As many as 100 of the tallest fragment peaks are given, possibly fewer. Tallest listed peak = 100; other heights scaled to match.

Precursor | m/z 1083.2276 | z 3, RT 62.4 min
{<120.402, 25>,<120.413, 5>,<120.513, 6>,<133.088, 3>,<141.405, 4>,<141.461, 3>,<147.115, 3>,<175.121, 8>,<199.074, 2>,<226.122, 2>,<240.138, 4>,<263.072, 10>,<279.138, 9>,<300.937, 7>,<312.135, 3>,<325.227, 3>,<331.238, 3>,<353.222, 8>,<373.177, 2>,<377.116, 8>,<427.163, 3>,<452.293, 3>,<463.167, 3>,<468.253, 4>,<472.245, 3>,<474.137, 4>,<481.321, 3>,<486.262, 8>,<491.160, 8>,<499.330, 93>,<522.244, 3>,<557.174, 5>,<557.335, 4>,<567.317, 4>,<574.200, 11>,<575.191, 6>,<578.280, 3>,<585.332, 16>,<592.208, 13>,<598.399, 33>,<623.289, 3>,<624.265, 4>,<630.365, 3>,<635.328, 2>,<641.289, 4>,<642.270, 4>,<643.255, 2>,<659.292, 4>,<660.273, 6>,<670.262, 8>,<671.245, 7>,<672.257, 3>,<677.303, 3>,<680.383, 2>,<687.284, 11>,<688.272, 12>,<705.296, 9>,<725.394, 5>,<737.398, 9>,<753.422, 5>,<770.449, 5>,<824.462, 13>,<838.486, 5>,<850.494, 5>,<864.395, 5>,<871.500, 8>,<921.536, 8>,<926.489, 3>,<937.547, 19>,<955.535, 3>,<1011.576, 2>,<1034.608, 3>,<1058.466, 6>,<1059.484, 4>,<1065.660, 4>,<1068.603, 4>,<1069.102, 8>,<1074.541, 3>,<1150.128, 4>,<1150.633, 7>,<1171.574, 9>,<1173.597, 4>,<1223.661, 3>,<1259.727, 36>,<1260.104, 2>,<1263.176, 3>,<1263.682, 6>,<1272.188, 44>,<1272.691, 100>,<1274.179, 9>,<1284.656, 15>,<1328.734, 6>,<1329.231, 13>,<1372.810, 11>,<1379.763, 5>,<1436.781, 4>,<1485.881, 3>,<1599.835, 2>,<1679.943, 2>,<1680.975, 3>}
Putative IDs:
1. M[+15.9949]DNNTLPFYNLNDGHILPQIALGTYQIR - firm
Modified residues: oxidation on M1; Chemical formula: C145H223N39O44S; Precursor mass error: +14.7 ppm; Matched intensity: 48%; Backbone bonds with an ion: 18 of 27; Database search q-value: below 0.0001
Ion assignments: 175.121 (y1) | 199.074 (b2-CH4SO) | 263.072 (b2) | 377.116 (b3) | 427.163 (b4-CH4SO) | 452.293 (internal ILPQ) | 463.167 (a4) | 474.137 (b4-NH3) | 491.160 (b4) | 522.244 (internal PFYN) | 574.200 (b5-H2O) | 575.191 (b5-NH3) | 592.208 (b5) | 630.365 (y11++) | 635.328 (internal PFYNL) | 677.303 (a6) | 680.383 (y5) | 687.284 (b6-H2O) | 688.272 (b6-NH3) | 705.296 (b6) | 737.398 (y6) | 850.494 (y7) | 921.536 (y8) | 1011.576 (y18++) | 1034.608 (y9) | 1068.603 (y19++) | 1069.102 (y19++ isotope) | 1150.128 (y20++) | 1150.633 (y20++ isotope) | 1223.661 (y21++) | 1259.727 (y11) | 1263.176 (y22-H2O++) | 1263.682 (y22-NH3++) | 1272.188 (y22++) | 1272.691 (y22++ isotope) | 1284.656 (b23++) | 1328.734 (y23++) | 1329.231 (y23++ isotope) | 1372.810 (y12) | 1485.881 (y13)

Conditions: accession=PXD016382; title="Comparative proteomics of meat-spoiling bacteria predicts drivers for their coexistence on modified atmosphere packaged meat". Recorded for this sample: material: bacterial cells; medium: meat simulation medium; time: exponential growth phase. Digestion enzyme: trypsin. Instrument used: Q Exactive HF-X. Fragmentation used: HCD.